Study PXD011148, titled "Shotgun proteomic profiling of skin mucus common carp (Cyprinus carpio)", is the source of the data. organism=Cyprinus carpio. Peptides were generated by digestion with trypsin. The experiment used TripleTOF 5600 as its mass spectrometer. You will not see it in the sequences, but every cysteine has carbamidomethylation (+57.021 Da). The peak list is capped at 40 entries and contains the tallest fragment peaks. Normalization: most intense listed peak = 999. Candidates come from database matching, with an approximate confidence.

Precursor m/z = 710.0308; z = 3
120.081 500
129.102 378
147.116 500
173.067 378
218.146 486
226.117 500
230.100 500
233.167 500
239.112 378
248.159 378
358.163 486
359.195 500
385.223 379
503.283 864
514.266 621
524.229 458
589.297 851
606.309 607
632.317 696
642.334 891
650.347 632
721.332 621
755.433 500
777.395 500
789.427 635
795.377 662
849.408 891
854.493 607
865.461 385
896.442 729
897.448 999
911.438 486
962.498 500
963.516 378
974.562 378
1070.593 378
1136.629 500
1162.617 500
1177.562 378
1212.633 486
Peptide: KVIGDELVQSYTYEGVEAK, fairly confident, 90%
Elemental formula: C95H150N22O33 | Theoretical neutral mass: 2127.0736 Da | Organism: Cyprinus carpio | Precursor neutral mass: 2127.071 Da
Ions assigned: {"129.102": "y1-H2O", "218.146": "y2", "503.283": "y5", "632.317": "y6", "642.334": "b6", "755.433": "b7", "795.377": "y7", "854.493": "b8", "896.442": "y8"}